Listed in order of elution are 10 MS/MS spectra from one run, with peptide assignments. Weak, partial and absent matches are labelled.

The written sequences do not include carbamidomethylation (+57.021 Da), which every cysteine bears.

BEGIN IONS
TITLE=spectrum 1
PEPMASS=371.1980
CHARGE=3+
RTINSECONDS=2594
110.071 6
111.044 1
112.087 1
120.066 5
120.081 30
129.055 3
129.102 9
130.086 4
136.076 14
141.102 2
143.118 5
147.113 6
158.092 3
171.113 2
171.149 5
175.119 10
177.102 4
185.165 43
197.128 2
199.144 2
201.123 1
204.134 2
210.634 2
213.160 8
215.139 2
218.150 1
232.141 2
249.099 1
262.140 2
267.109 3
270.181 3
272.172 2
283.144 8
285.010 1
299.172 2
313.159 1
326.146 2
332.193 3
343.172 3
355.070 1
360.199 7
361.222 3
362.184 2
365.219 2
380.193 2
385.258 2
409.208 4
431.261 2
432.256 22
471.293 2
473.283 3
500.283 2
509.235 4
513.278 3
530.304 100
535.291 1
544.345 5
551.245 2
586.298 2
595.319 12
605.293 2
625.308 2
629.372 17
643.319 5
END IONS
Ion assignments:
147.113	y1
218.150	y2
365.219	y3
551.245	b5
129.102	y1-H2O
130.086	y1-NH3
201.123	y2-NH3
120.081	F immonium
136.076	Y immonium
Interpretation: KYDGSPVFAK, 0.50

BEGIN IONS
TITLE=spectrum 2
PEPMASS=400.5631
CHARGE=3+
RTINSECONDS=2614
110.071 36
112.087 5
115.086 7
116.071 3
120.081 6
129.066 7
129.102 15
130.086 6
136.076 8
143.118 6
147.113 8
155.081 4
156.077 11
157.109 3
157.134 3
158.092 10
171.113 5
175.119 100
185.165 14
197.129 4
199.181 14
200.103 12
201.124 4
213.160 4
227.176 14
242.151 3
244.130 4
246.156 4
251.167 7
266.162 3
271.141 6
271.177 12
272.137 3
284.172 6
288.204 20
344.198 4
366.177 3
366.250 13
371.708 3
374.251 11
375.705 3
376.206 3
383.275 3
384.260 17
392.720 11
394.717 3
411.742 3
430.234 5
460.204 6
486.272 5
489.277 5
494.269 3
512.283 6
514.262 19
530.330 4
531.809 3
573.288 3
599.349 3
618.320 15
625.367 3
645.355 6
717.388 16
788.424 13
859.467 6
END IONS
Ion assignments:
147.113	y1
374.251	y3
489.277	y4
618.320	y5
717.388	y6
788.424	y7
394.717	y7²⁺
859.467	y8
430.234	y8²⁺
494.269	y10²⁺
213.160	b2
129.102	y1-H2O
130.086	y1-NH3
185.165	a2
112.087	R-NH3 immonium
Interpretation: VLGAAAVEDARK, 0.99
Precursor mass error: +0.4 ppm
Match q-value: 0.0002

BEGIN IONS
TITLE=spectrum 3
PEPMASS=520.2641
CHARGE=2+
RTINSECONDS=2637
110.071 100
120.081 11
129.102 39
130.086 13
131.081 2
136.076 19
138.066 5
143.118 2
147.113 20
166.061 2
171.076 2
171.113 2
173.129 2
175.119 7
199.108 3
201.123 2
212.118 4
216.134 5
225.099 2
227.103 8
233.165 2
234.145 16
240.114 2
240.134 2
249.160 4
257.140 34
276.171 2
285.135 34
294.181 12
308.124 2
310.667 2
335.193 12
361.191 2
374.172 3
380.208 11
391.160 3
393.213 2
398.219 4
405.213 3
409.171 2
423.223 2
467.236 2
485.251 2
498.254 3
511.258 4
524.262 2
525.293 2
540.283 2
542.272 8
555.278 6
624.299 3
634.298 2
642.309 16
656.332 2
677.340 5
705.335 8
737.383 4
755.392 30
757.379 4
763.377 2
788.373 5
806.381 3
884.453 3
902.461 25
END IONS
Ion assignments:
147.113	y1
234.145	y2
335.193	y3
498.254	y4
555.278	y5
642.309	y6
755.392	y7
902.461	y8
285.135	b2
398.219	b3
485.251	b4
542.272	b5
705.335	b6
806.381	b7
129.102	y1-H2O
130.086	y1-NH3
216.134	y2-H2O
624.299	y6-H2O
737.383	y7-H2O
884.453	y8-H2O
380.208	b3-H2O
467.236	b4-H2O
524.262	b5-H2O
788.373	b7-H2O
257.140	a2
677.340	a6
511.258	prec-H2O²⁺
173.129	LS-CO internal
201.123	LS internal
308.124	SGY internal
405.213	FLSG internal
409.171	SGYT internal
110.071	H immonium
120.081	F immonium
136.076	Y immonium
Interpretation: HFLSGYTSK, 0.99
Precursor mass error: +0.2 ppm
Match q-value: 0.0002

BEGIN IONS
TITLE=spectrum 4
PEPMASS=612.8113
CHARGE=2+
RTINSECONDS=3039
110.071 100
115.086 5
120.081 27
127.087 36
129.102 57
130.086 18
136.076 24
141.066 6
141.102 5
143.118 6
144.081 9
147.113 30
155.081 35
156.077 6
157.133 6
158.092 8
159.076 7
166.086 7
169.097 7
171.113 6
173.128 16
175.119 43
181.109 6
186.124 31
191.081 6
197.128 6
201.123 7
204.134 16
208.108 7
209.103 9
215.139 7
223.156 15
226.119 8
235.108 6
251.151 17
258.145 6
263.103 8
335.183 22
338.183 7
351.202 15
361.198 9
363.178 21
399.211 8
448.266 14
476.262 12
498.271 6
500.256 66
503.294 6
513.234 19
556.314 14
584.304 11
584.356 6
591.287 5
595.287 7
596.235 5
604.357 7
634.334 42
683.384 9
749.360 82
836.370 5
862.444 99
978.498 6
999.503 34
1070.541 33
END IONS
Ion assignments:
175.119	y1
503.294	y4
634.334	y5
749.360	y6
862.444	y7
999.503	y8
500.256	y8²⁺
1070.541	y9
584.304	y10²⁺
155.081	b2
226.119	b3
363.178	b4
476.262	b5
591.287	b6
836.370	b8
158.092	y1-NH3
208.108	b3-H2O
127.087	a2
335.183	a4
448.266	a5
141.102	PA-CO internal
169.097	PA internal
181.109	AH-CO internal
197.128	IT-H2O internal
209.103	AH internal
215.139	IT internal
223.156	HL-CO internal
251.151	HL internal
110.071	H immonium
Interpretation: GPAHLDMNITR, 0.99
Precursor mass error: -0.0 ppm
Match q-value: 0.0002

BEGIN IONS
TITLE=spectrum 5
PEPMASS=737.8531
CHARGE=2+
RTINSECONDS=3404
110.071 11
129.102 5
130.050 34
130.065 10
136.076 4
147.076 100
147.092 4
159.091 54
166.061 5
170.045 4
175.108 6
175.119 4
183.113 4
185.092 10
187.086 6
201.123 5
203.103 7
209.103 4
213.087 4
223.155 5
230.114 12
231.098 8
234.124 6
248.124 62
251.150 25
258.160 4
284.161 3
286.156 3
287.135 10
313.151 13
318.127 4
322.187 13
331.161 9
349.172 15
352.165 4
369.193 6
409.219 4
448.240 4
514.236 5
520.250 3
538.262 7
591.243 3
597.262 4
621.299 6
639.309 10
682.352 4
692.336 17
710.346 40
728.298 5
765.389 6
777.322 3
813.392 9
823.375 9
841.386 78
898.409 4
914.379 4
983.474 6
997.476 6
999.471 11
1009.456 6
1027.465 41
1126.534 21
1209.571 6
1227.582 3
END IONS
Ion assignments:
147.076	y1
248.124	y2
349.172	y3
448.240	y4
251.150	b2
322.187	b3
409.219	b4
538.262	b5
639.309	b6
710.346	b7
841.386	b8
1027.465	b9
514.236	b9²⁺
1126.534	b10
1227.582	b11
130.050	y1-NH3
230.114	y2-H2O
231.098	y2-NH3
331.161	y3-H2O
520.250	b5-H2O
621.299	b6-H2O
692.336	b7-H2O
823.375	b8-H2O
1009.456	b9-H2O
1209.571	b11-H2O
223.155	a2
682.352	a7
813.392	a8
999.471	a9
175.108	TT-CO internal
183.113	VT-H2O internal
185.092	TT-H2O internal
201.123	VT internal
203.103	TT internal
209.103	HA internal
258.160	WV-CO internal
286.156	WV internal
318.127	MW internal
110.071	H immonium
159.091	W immonium
Interpretation: LHASETAMWVTTQ, 0.99
Precursor mass error: -0.4 ppm
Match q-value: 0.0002

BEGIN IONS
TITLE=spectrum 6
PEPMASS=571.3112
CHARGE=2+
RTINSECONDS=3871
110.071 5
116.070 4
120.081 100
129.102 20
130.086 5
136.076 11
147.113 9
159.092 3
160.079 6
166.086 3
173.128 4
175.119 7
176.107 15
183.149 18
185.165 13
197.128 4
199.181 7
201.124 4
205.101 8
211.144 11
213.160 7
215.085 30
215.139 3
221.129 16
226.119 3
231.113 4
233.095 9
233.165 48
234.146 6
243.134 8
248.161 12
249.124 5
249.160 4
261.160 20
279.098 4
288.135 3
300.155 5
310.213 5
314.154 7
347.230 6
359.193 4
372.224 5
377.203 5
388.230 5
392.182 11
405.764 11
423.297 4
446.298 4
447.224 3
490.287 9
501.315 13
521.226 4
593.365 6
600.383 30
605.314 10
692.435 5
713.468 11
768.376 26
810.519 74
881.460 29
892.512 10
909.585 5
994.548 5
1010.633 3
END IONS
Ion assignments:
147.113	y1
248.161	y2
377.203	y3
490.287	y4
605.314	y5
768.376	y6
881.460	y7
994.548	y8
261.160	b2
129.102	y1-H2O
130.086	y1-NH3
359.193	y3-H2O
233.165	a2
392.182	IYD internal
521.226	YDLE internal
120.081	F immonium
136.076	Y immonium
Interpretation: FLIYDLETK, 0.99
Precursor mass error: +1.0 ppm
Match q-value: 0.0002

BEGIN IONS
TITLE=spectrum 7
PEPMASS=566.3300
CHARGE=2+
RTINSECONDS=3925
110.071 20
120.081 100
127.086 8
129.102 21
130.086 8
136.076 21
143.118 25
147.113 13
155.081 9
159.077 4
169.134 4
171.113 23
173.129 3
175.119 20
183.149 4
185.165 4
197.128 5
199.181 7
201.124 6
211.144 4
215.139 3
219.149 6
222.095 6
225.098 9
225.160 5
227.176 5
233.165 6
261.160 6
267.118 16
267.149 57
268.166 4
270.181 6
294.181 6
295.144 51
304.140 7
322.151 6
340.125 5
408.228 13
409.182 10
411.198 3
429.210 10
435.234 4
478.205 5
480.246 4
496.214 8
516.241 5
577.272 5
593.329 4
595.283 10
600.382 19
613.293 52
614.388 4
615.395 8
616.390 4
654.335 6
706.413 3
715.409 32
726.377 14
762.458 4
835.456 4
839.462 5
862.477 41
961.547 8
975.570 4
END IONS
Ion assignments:
175.119	y1
600.382	y5
715.409	y6
862.477	y7
961.547	y8
171.113	b2
270.181	b3
143.118	a2
120.081	F immonium
Interpretation: GLVFN[Deamidated]NVLVR, 0.98
Precursor mass error: +0.6 ppm
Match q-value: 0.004

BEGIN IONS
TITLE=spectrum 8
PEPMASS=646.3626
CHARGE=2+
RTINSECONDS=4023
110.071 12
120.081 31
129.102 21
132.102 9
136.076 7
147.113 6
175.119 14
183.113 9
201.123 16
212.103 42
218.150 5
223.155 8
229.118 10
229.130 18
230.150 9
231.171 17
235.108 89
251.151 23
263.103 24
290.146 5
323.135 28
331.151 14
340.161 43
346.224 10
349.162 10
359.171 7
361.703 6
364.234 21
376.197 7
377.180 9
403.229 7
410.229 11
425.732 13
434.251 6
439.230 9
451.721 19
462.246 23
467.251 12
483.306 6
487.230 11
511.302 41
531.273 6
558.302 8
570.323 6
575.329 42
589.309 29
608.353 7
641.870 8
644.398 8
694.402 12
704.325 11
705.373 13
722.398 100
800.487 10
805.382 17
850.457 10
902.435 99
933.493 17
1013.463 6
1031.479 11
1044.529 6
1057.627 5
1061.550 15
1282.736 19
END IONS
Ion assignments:
132.102	y1
231.171	y2
570.323	y5
212.103	b2
349.162	b3
462.246	b4
575.329	b5
722.398	b6
361.703	b6²⁺
410.229	b7²⁺
933.493	b8
467.251	b8²⁺
1061.550	b9
331.151	b3-H2O
558.302	b5-NH3
705.373	b6-NH3
1044.529	b9-NH3
434.251	a4
694.402	a6
340.161	PNQ internal
359.171	FPN internal
364.234	HLI internal
439.230	PNQV internal
487.230	FPNQ internal
511.302	HLIF internal
608.353	PHLIF internal
110.071	H immonium
120.081	F immonium
Interpretation: NPHLIFPNQVI, 0.99
Precursor mass error: +1.7 ppm
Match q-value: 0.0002

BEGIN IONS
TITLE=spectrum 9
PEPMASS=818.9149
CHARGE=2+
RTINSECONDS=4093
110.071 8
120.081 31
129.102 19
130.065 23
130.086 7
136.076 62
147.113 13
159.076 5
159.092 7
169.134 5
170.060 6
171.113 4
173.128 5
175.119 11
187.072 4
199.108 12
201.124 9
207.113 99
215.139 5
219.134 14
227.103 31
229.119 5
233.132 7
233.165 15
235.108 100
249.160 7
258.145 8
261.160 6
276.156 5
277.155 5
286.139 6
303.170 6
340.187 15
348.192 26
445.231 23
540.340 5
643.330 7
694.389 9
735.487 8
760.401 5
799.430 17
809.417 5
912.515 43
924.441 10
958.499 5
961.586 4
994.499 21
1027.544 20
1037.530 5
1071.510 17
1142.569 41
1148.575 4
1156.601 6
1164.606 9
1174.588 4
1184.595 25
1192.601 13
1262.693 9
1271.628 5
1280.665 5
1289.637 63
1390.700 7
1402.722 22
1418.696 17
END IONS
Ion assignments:
219.134	y2
445.231	y4
643.330	y6
799.430	y7
912.515	y8
1027.544	y9
1142.569	y10
1402.722	y12
235.108	b2
348.192	b3
994.499	b8
1192.601	b10
1418.696	b12
201.124	y2-H2O
1174.588	b10-H2O
207.113	a2
1164.606	a10
1390.700	a12
171.113	PT-CO internal
199.108	PT internal
227.103	PE internal
229.119	DL internal
233.165	LF-CO internal
249.160	YL-CO internal
261.160	LF internal
277.155	YL internal
340.187	PEL internal
120.081	F immonium
136.076	Y immonium
Interpretation: AYLFDDLRPTPELS, 0.99
Precursor mass error: +0.5 ppm
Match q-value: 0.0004

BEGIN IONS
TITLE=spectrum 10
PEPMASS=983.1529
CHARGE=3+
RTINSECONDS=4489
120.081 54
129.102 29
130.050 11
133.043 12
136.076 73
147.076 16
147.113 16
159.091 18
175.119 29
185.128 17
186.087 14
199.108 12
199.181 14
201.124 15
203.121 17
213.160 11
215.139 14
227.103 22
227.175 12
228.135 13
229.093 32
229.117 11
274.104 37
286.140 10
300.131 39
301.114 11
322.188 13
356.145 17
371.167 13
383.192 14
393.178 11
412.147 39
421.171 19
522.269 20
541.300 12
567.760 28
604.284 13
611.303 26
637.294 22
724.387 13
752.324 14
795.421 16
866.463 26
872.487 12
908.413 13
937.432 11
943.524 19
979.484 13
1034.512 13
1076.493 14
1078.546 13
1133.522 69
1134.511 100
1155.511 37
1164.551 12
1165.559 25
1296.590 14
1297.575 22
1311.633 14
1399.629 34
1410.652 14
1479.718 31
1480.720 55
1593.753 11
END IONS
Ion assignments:
175.119	y1
322.188	y2
522.269	y4
637.294	y5
752.324	y6
908.413	y8
1134.511	y10
567.760	y10²⁺
1297.575	y11
1410.652	y12
185.128	b2
611.303	b6
724.387	b7
795.421	b8
866.463	b9
286.140	EGV internal
356.145	PEE internal
383.192	PEGV internal
120.081	F immonium
133.043	C(cam) immonium
136.076	Y immonium
Interpretation: ALAPEEIAAPTLSCILYPEGVN[Deamidated]DAEFR, 0.99
Precursor mass error: +1.6 ppm
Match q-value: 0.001

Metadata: The digestion used trypsin. Instrument: Orbitrap Exploris 480, HCD.